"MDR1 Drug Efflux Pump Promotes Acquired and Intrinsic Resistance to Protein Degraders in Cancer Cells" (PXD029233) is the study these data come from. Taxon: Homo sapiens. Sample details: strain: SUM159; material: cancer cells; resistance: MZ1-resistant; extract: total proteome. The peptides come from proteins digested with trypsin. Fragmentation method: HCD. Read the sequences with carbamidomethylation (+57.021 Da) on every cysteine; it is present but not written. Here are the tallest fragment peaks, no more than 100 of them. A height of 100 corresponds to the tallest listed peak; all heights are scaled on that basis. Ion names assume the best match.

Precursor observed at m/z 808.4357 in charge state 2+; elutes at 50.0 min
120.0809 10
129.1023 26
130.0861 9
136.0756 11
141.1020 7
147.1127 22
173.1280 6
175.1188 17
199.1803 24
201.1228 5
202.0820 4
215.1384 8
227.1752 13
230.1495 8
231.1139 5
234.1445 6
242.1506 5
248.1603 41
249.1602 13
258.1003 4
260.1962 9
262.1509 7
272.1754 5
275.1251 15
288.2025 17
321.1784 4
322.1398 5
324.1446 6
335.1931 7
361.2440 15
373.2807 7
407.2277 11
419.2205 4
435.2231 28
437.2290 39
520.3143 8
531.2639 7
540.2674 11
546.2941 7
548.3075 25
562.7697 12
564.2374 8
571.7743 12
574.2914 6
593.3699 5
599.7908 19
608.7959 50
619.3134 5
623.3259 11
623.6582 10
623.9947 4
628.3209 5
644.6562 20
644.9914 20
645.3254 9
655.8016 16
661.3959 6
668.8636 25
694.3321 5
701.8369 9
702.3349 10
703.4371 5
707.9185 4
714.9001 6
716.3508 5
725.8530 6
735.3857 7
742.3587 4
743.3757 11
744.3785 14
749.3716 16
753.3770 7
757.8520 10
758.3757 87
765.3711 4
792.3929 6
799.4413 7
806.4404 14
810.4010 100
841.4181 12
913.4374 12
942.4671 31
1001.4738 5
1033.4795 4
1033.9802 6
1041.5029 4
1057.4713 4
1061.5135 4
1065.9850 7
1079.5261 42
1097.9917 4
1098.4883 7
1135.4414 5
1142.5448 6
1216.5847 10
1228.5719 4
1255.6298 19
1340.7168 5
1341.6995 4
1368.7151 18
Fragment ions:
129.1023  y1-H2O
130.0861  y1-NH3
147.1127  y1
202.0820  b2
230.1495  y2-H2O
248.1603  y2
361.2440  y3
562.7697  b10-H2O++
571.7743  b10++
619.3134  b11-H2O++
628.3209  b11++
703.4371  y6
735.3857  b13++
799.4413  precursor-H2O++
913.4374  b8
1041.5029  b9
1142.5448  b10
1255.6298  b11
1340.7168  a12
1368.7151  b12
Top hit: SNPLRTEDQTLITK
Chance of being right: 99%
Calculated monoisotopic mass: 1614.8577 Da | Precursor error: -0.5 ppm | Share of listed intensity explained: 19% | Cleavages seen: 7 of 13 | From protein: Cleavage stimulation factor subunit 3 (CSTF3, Q12996) | Organism: Homo sapiens | Order not shown by the fragments: S1-N2, P3-D8